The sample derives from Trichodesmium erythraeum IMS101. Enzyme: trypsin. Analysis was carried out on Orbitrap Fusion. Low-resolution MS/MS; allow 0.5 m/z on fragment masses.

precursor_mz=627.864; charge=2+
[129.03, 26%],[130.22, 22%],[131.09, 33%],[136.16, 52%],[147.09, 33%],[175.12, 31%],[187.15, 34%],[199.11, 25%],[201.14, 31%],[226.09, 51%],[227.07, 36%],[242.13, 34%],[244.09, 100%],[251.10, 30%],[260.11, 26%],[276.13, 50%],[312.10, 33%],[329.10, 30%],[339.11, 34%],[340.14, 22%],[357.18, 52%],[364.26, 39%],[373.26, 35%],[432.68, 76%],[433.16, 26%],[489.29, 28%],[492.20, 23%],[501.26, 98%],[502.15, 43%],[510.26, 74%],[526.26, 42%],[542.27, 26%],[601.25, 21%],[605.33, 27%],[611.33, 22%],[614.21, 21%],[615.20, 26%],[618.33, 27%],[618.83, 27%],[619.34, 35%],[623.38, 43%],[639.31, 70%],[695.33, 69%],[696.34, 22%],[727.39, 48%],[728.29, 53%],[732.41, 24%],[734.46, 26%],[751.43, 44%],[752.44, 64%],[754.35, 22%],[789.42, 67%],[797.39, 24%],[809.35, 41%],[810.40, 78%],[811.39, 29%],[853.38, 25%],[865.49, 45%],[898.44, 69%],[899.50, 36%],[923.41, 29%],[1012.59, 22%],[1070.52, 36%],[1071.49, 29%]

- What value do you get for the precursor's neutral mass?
  1253.713 Da. Working: subtract the proton mass 1.00728 from the m/z, then multiply by 2.

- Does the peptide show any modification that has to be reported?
  No.

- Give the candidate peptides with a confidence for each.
  QDIFQIHLIK
Conf.: 99%
Also possible: none close

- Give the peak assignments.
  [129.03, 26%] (y1-H2O),[130.22, 22%] (?),[131.09, 33%] (?),[136.16, 52%] (?),[147.09, 33%] (y1),[175.12, 31%] (?),[187.15, 34%] (?),[199.11, 25%] (?),[201.14, 31%] (?),[226.09, 51%] (?),[227.07, 36%] (?),[242.13, 34%] (y2-H2O),[244.09, 100%] (b2),[251.10, 30%] (?),[260.11, 26%] (y2),[276.13, 50%] (?),[312.10, 33%] (y5++),[329.10, 30%] (a3),[339.11, 34%] (b3-H2O),[340.14, 22%] (?),[357.18, 52%] (b3),[364.26, 39%] (?),[373.26, 35%] (y3),[432.68, 76%] (?),[433.16, 26%] (?),[489.29, 28%] (?),[492.20, 23%] (y4-H2O),[501.26, 98%] (?),[502.15, 43%] (?),[510.26, 74%] (y4),[526.26, 42%] (?),[542.27, 26%] (?),[601.25, 21%] (?),[605.33, 27%] (y5-H2O),[611.33, 22%] (?),[614.21, 21%] (b5-H2O),[615.20, 26%] (b5-NH3),[618.33, 27%] (?),[618.83, 27%] (prec-H2O++),[619.34, 35%] (?),[623.38, 43%] (y5),[639.31, 70%] (?),[695.33, 69%] (?),[696.34, 22%] (?),[727.39, 48%] (?),[728.29, 53%] (?),[732.41, 24%] (?),[734.46, 26%] (y6-NH3),[751.43, 44%] (y6),[752.44, 64%] (?),[754.35, 22%] (?),[789.42, 67%] (?),[797.39, 24%] (?),[809.35, 41%] (?),[810.40, 78%] (?),[811.39, 29%] (?),[853.38, 25%] (?),[865.49, 45%] (?),[898.44, 69%] (y7),[899.50, 36%] (y7 isotope),[923.41, 29%] (?),[1012.59, 22%] (?),[1070.52, 36%] (?),[1071.49, 29%] (?)

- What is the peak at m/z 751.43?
  Identity of m/z 751.43: y6 - the last 6 residues (QIHLIK), charge 1+.

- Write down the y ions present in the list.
  y1, y2, y3, y4, y5, y6 and y7.

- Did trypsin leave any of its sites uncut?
  The peptide contains none.

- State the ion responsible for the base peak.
  The peak at m/z 244.09 is the ion b2, which here means the first 2 residues (QD), charge 1+.